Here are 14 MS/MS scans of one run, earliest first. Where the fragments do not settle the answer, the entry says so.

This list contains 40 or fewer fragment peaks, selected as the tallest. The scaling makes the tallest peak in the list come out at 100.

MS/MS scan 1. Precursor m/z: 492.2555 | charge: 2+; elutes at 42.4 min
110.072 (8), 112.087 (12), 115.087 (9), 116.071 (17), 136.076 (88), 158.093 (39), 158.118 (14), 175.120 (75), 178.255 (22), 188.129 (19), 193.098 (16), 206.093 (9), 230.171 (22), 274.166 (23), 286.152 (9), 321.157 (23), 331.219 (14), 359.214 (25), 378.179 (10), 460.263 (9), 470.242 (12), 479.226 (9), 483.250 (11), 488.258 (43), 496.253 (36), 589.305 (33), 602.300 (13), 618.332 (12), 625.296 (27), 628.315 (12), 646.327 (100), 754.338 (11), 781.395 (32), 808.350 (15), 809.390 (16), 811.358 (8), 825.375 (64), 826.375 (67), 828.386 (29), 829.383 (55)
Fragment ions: none made
Peptide: unknown

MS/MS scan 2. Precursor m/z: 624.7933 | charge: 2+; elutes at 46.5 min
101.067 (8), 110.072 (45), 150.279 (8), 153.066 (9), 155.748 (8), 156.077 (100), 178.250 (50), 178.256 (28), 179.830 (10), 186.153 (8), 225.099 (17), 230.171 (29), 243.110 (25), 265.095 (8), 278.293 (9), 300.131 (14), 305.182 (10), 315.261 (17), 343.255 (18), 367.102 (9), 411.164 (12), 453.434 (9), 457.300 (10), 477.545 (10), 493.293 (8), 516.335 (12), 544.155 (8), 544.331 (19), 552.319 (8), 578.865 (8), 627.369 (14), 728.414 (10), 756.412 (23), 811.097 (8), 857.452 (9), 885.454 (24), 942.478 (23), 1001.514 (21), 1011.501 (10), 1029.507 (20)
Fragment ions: none made
Peptide: no confident match

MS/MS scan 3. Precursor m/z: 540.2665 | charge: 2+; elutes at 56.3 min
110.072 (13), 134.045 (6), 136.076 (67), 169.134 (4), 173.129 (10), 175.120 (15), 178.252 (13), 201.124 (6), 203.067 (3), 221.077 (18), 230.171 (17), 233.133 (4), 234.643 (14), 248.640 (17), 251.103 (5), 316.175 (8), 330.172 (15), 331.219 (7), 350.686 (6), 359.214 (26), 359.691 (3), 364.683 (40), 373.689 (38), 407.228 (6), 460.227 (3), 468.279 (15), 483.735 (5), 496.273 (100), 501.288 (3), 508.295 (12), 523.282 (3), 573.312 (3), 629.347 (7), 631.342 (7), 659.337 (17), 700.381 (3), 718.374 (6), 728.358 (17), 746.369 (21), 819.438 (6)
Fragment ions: 496.273 (b(2)+), 136.076 (Imm-Y), 364.683 (b(4)-H2O++), 373.689 (b(4)++), 359.214 (b(1)+), 746.369 (b(4)+), 221.077 (y(2)+), 728.358 (b(4)-H2O+), 659.337 (b(3)+), 230.171 (intact tag), 468.279 (a(2)+), 110.072 (Imm-H), 173.129 (int. SI-CO), 331.219 (a(1)+), 631.342 (a(3)+), 718.374 (a(4)+), 134.045 (y(1)+), 201.124 (int. SI), 251.103 (int. YS), 203.067 (y(2)-H2O+)
Peptide: (+229.16)-EHYSISD
Estimated probability: 85%

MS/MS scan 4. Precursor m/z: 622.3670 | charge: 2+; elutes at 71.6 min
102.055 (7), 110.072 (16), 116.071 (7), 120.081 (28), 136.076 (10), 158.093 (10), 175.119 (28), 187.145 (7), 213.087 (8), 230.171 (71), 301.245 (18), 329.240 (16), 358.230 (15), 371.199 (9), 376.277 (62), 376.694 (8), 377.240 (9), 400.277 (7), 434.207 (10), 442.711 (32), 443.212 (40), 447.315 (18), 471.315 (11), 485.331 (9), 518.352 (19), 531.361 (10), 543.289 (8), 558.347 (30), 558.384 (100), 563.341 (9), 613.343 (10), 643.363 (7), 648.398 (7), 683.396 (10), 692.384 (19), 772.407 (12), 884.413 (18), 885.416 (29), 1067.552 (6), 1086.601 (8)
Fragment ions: 230.171 (intact tag), 175.119 (y(1)+), 772.407 (b(5)+), 158.093 (y(1)-NH3+), 102.055 (Imm-E), 643.363 (b(4)+)
Peptide: (+229.16)-GQIDEVVVR
Estimated probability: 70%

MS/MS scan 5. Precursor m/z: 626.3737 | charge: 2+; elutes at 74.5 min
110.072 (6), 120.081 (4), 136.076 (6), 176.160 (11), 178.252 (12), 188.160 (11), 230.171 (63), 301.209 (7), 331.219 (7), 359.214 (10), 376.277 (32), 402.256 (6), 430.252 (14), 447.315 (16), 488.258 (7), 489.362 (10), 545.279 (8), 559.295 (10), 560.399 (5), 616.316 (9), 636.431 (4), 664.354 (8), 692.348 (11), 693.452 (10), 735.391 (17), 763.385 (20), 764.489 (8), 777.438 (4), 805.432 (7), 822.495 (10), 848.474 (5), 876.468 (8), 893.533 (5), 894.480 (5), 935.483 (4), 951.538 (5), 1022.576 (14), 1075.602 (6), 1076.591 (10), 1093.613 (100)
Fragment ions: 230.171 (intact tag), 376.277 (y(1)+), 447.315 (y(2)+), 430.252 (b(2)+), 359.214 (b(1)+), 822.495 (y(5)+), 693.452 (y(4)+), 559.295 (b(3)+), 876.468 (b(6)+), 805.432 (b(5)+), 331.219 (a(1)+), 402.256 (a(2)+), 893.533 (y(6)+), 848.474 (a(6)+), 120.081 (Imm-F), 777.438 (a(5)+)
Peptide: (+229.16)-EAEFVAK(+229.16)
Estimated probability: 70%

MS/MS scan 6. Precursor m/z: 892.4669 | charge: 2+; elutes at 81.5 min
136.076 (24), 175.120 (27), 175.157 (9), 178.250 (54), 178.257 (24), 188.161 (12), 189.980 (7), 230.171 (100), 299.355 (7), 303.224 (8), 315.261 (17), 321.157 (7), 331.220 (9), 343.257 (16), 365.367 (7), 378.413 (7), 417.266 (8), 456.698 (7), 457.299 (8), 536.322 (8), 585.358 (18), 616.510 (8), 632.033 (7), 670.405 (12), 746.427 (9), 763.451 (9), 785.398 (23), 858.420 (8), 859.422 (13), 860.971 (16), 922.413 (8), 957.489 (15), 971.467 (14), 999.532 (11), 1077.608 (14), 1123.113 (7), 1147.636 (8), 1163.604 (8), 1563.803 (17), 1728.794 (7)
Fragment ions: 230.171 (intact tag), 175.120 (y(1)+), 136.076 (Imm-Y), 785.398 (y(6)+), 585.358 (b(3)+), 315.261 (a(1)+), 343.257 (b(1)+), 971.467 (y(8)+), 999.532 (b(7)+), 457.299 (b(2)+)
Peptide: (+229.16)-INQVEADYAYNVR
Estimated probability: 85%

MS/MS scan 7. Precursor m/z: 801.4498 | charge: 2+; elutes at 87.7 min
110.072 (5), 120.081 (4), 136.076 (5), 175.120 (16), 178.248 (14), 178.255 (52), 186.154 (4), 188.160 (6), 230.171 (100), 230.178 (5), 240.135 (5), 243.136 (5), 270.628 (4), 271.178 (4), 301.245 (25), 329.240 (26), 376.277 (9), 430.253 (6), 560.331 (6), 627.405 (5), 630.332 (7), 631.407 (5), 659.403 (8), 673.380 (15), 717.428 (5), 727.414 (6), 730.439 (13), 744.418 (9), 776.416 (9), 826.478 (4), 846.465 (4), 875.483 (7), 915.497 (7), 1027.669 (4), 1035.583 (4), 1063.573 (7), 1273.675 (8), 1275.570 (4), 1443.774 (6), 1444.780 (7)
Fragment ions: 230.171 (intact tag), 329.240 (b(1)+), 301.245 (a(1)+), 175.120 (y(1)+), 776.416 (b(5)+), 875.483 (b(6)+), 727.414 (y(7)+), 240.135 (int. PAA), 120.081 (Imm-F), 826.478 (y(8)+), 271.178 (y(2)-NH3+)
Peptide: (+229.16)-VFNGEVPAAEAIR
Estimated probability: 80%

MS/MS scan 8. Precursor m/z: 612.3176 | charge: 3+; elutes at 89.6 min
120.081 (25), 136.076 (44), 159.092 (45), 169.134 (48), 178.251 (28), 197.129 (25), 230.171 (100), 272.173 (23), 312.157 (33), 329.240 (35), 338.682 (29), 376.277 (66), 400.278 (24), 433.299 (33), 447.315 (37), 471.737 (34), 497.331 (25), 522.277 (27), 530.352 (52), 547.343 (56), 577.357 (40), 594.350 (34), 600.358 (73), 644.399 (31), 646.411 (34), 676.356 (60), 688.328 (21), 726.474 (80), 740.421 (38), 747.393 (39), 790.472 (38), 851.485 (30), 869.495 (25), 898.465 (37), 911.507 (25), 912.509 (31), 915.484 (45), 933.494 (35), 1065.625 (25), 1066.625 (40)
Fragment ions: 230.171 (intact tag), 159.092 (Imm-W), 329.240 (b(1)+), 644.399 (b(4)+), 497.331 (b(3)+), 869.495 (b(6)-H2O+), 120.081 (Imm-F)
Peptide: (+229.16)-VPAFWGSTQQEEAR
Estimated probability: 35%

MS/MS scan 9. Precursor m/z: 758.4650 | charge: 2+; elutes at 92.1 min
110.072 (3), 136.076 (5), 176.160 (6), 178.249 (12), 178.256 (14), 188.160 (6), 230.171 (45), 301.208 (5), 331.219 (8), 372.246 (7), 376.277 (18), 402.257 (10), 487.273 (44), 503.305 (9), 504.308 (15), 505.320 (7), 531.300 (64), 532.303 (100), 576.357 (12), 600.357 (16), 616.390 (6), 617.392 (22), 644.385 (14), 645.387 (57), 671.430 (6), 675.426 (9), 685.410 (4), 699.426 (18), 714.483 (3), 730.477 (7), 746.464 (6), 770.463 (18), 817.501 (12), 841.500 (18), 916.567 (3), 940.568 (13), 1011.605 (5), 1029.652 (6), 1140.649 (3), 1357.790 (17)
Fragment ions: none made
Peptide: unknown

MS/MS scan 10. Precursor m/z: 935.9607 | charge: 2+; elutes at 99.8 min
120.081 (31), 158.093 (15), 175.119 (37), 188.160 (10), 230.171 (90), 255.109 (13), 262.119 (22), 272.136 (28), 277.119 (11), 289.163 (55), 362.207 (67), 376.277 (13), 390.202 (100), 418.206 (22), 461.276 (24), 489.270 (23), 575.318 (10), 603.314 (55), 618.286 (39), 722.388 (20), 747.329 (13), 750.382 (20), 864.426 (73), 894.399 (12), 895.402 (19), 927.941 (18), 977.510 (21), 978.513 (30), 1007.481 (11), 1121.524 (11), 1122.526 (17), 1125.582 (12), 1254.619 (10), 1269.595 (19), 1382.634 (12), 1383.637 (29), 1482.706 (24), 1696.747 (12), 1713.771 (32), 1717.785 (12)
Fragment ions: none made
Peptide: no reliable match

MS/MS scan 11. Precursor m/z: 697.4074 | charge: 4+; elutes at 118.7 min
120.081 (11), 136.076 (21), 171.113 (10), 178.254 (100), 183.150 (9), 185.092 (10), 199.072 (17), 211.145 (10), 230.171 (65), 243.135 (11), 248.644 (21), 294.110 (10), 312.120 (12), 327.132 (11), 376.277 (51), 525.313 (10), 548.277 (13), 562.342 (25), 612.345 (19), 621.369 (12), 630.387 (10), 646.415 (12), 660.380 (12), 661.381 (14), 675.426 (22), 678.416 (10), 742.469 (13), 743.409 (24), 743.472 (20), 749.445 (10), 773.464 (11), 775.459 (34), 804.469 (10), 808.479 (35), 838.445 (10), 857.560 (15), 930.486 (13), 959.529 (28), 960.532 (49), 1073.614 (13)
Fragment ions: 230.171 (intact tag), 376.277 (y(1)+), 808.479 (y(5)+), 775.459 (b(5)+), 136.076 (Imm-Y), 646.415 (b(4)+), 120.081 (Imm-F)
Peptide: (+229.16)-VLGFELGADDYLVK(+229.16)PFSTK(+229.16)
Estimated probability: 60%

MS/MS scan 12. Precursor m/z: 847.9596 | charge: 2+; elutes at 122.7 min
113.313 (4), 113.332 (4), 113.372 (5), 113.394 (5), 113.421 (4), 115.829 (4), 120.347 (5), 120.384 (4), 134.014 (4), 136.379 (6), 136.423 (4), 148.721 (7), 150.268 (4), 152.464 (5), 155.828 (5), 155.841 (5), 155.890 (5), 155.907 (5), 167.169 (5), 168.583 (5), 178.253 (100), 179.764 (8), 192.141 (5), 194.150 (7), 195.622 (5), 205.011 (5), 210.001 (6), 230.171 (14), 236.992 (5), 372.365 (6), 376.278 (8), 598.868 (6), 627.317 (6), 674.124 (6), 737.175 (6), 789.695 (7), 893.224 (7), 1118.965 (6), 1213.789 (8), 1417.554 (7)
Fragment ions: none made
Peptide: unidentified

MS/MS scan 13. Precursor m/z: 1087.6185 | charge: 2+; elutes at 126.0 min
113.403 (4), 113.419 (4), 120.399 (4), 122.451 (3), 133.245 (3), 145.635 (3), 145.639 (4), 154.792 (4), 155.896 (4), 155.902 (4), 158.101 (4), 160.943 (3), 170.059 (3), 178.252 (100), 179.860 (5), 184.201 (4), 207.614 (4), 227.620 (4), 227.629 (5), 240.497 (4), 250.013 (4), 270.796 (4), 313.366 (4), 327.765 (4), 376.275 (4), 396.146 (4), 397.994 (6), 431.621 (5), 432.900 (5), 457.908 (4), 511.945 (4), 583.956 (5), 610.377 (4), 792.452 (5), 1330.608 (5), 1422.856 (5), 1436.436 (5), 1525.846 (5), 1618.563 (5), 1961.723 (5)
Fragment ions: none made
Peptide: unassigned

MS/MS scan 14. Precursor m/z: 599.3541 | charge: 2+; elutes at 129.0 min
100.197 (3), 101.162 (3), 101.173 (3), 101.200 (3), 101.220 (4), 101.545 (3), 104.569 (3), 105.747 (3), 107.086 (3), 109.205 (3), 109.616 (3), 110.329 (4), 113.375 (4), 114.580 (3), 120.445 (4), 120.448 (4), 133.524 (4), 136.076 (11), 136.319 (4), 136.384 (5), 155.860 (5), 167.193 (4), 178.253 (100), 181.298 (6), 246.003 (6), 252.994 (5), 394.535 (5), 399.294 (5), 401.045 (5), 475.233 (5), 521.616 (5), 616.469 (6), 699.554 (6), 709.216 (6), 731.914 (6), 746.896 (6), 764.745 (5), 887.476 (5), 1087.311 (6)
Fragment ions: none made
Peptide: no confident match

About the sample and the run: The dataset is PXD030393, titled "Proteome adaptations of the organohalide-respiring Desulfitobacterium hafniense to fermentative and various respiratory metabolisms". The origin of the sample is Desulfitobacterium hafniense DCB-2. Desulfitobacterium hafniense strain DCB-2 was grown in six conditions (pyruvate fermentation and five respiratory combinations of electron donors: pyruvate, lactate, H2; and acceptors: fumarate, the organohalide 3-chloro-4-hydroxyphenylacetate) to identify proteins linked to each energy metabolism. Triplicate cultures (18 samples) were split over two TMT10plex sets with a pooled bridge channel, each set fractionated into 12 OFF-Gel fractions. Cell pellets sonicated, SDS-solubilised, FASP digestion with Lys-C/trypsin, TMT10plex labelling, pooled, OFF-Gel fractionation into 12 fractions; nano RP C18 LC on Orbitrap Fusion Lumos, top-speed DDA with HCD. Sample conditions: strain: DCB-2; material: cells; extract: OFF-Gel peptide fraction; fraction: 02. Proteolysis: trypsin. MS instrument: Orbitrap Fusion Lumos | fragmentation: HCD.